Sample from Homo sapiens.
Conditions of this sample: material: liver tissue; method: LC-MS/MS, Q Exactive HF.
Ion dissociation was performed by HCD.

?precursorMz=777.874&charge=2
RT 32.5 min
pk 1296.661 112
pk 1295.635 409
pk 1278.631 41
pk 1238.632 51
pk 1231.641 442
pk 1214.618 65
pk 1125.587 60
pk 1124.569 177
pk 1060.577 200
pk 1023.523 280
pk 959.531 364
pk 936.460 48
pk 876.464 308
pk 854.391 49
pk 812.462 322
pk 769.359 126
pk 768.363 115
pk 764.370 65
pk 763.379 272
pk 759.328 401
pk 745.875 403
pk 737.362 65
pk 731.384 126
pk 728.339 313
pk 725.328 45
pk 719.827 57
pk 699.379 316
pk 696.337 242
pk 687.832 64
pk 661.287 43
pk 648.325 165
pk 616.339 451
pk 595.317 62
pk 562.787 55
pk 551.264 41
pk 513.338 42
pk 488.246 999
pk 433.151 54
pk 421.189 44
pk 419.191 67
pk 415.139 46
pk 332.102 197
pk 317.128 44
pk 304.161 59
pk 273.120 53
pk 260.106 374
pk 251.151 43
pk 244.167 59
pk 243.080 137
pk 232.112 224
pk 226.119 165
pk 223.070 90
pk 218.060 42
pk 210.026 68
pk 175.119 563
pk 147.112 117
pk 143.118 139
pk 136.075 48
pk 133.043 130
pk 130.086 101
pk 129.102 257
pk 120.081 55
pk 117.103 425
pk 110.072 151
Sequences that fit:
- VC(cam)GNTFLM(ox)KPSER, 99%
Formula: C65H107N19O21S2 | Calculated mass: 1553.7330 Da | Matched intensity: 70% | Bonds covered: 11 of 12 | Taxon: Homo sapiens
Peak labels:
- 120.081: F immonium
- 133.043: C(cam) immonium
- 175.119: y1
- 218.060: internal C(cam)G
- 232.112: a2
- 260.106: b2
- 273.120: internal GNT
- 304.161: y2
- 317.128: b3
- 332.102: internal C(cam)GN
- 433.151: internal C(cam)GNT
- 488.246: y4
- 562.787: y9(2+)
- 616.339: y5
- 648.325: y11(2+)
- 661.287: b6-H2O
- 696.337: y12-CH4SO(2+)
- 699.379: y6-CH4SO
- 719.827: y12-NH3(2+)
- 728.339: y12(2+)
- 745.875: p-CH4SO(2+)
- 763.379: y6
- 769.359: p-NH3(2+)
- 812.462: y7-CH4SO
- 876.464: y7
- 959.531: y8-CH4SO
- 1023.523: y8
- 1060.577: y9-CH4SO
- 1124.569: y9
- 1231.641: y11-CH4SO
- 1238.632: y10
- 1278.631: y11-NH3
- 1295.635: y11